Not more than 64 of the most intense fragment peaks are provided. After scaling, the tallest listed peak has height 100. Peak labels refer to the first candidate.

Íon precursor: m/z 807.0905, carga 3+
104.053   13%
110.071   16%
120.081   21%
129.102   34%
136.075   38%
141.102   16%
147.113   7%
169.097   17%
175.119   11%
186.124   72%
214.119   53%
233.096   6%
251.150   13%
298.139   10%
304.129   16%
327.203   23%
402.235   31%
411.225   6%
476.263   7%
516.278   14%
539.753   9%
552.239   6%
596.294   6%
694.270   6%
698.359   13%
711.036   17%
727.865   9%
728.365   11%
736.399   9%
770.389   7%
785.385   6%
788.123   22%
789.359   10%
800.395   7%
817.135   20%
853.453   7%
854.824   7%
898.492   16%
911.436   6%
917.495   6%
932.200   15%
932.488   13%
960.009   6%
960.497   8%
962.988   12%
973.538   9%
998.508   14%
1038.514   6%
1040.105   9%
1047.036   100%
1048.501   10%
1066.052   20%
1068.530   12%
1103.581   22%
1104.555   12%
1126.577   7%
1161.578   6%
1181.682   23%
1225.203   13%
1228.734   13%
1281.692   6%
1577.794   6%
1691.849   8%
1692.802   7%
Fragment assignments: y1 +K 147.11, y4 +PTG 402.24, y5 +N 516.28, y9 1068.53, y12++ +ERT 727.87, y13++ +D 785.39, y16++ +ELL 962.99, y17++ +A 998.51, y18++ +P 1047.04, y18+++ 698.36, y19++ +L 1103.58, b2 +NV 214.12, b3 +L 327.20, y1-H2O 129.10, y18-NH3++ 1038.51, a2 186.12, int PA-CO 141.10, int PA 169.10, int PAE 298.14, int LPAE 411.23, immonium F 120.08, immonium Y 136.08, y12++ isotope 728.37
ID: NVLPAELLDERTEYFINPTGK [99%]
Modified residues: none | Formula: C109H171N27O35 | Calculated mass: 2418.2431 Da | Cleavages seen: 10 of 20 | From protein: S-adenosylmethionine synthase (metK, B2UR09) | Protein's organism: Akkermansia muciniphila | Precursor neutral mass: 2418.250 Da

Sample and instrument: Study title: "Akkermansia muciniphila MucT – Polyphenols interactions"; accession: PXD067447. The sample was obtained from Akkermansia muciniphila ATCC BAA-835. Experimental condition: strain: MucT (ATCC BAA-835); material: cells; medium: basal medium; treatment: vehicle control; time: 21 h. The digesting enzyme was trypsin. Fragmentation by HCD; spectra measured on Orbitrap Exploris 480.